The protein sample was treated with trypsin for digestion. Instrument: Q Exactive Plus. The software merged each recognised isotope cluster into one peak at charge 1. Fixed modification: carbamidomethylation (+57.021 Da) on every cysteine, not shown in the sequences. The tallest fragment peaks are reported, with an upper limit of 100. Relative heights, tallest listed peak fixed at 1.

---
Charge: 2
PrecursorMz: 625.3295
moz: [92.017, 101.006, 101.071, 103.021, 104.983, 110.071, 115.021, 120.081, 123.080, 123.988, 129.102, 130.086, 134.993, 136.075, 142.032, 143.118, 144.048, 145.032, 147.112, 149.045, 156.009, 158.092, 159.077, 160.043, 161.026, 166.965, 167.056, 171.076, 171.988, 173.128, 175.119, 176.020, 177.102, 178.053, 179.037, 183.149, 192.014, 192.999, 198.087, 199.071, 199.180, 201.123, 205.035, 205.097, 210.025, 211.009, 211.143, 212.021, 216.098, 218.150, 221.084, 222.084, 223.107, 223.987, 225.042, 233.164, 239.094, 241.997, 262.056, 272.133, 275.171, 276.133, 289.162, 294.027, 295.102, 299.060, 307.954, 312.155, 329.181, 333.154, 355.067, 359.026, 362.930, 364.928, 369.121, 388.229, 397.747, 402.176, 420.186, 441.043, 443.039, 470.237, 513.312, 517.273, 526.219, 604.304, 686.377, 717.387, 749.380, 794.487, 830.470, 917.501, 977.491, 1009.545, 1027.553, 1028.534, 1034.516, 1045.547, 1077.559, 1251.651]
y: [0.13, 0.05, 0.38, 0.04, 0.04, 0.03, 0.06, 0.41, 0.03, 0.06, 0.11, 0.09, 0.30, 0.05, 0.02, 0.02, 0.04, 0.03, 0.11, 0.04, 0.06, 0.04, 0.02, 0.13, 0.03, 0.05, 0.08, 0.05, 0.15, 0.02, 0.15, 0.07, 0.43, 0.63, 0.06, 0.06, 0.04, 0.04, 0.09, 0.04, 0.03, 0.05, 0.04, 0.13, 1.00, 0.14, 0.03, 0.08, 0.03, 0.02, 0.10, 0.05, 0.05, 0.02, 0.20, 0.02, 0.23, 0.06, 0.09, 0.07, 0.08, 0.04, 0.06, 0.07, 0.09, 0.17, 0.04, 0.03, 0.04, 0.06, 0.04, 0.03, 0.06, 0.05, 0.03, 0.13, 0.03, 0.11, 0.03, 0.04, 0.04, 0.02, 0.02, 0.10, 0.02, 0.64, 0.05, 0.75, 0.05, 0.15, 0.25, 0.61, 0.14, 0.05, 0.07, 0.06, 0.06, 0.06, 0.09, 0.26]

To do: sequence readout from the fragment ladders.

Taking the precursor at m/z 625.3295 with its charge of 2+, we get a neutral mass of 1248.644 Da.

y-ion ladder, read starting at the C-terminus, from H2O plus a proton (19.018):
y1 175.119: +156.101 = R
y2 289.162: +114.043 = N
y3 388.229: +99.067 = V
y4 517.273: +129.044 = E
y5 604.304: +87.031 = S
y6 717.387: +113.083 = L/I
y7 830.470: +113.083 = L/I
y8 917.501: +87.031 = S
Taking the last y ion from MH+ leaves 332.15 = a gap, not read here

b ions in order from the N-terminus, measured from a proton (1.007):
b2 205.097: +204.090 = a mass that would fit F + G
b3 333.154: +128.057 = Q
b4 420.186: +87.032 = S

That gives [204.090 Da]QSLLSEVNR; these steps do not settle the rest. I and L are not distinguished.

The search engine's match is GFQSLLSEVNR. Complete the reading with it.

- GF: calculated 204.090, observed 204.090
Calculated mass 1248.646 Da; observed 1248.644 Da.

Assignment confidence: 99%
Fragment annotation: immonium Q 101.071 | immonium F 120.081 | y1-NH3 158.092 | y1 175.119 | a2 177.102 | b2 205.097 | y2-NH3 272.133 | y2 289.162 | int. QSL 329.181 | b3 333.154 | y3 388.229 | b4-H2O 402.176 | b4 420.186 | y4 517.273 | y5 604.304 | y6 717.387 | y7 830.470 | y8 917.501 | y9-H2O 1027.553 | y9-NH3 1028.534